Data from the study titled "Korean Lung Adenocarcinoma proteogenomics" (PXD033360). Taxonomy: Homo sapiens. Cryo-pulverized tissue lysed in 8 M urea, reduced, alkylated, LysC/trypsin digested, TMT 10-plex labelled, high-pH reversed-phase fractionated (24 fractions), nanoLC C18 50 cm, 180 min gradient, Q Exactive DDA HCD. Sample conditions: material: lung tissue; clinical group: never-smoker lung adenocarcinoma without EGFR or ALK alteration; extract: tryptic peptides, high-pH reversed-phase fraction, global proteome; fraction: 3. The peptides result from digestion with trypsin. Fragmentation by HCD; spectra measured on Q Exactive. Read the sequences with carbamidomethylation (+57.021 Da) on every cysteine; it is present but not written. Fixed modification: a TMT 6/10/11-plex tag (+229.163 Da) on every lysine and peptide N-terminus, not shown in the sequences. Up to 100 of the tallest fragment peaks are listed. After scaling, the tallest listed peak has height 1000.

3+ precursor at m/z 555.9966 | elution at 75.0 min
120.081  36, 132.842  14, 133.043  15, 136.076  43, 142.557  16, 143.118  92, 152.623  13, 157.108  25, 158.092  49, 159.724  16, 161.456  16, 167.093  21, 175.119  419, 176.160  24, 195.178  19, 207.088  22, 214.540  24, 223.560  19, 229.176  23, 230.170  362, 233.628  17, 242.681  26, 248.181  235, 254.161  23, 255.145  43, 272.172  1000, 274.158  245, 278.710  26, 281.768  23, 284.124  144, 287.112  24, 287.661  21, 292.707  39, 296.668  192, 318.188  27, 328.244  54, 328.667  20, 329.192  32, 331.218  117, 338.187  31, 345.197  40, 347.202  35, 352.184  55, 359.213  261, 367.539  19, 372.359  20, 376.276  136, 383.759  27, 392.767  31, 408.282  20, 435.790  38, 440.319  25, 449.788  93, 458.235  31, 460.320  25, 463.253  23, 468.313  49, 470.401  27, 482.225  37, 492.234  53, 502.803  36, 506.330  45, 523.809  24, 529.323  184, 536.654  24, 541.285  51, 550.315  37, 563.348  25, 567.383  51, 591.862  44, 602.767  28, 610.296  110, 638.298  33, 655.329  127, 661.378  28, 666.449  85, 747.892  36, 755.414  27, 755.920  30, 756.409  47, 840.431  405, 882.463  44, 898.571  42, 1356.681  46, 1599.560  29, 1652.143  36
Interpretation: RVVVTNLNGHTAR
Confidence: confident
Mass error: +2.5 ppm | Matched intensity: 28% | Bonds covered: 8 of 12 | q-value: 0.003 | Taxon: Homo sapiens | Precursor neutral mass: 1664.968 Da | Order not shown by the fragments: R1-V3, V4-T5, T11-A12
Peak identities: 157.11 = y1-H2O; 158.09 = y1-NH3; 175.12 = y1; 230.17 = cleaved tag; 233.63 = y4-H2O²⁺; 292.71 = b3²⁺; 329.19 = y3-H2O; 347.20 = y3; 383.76 = b5-H2O²⁺; 392.77 = b5²⁺; 449.79 = b6²⁺; 468.31 = b2-NH3; 506.33 = b7²⁺; 541.29 = y5; 550.32 = precursor-NH3³⁺; 563.35 = b8²⁺; 567.38 = b3-NH3; 591.86 = b9²⁺; 638.30 = y6-NH3; 655.33 = y6; 666.45 = b4-NH3; 882.46 = y8; 898.57 = b6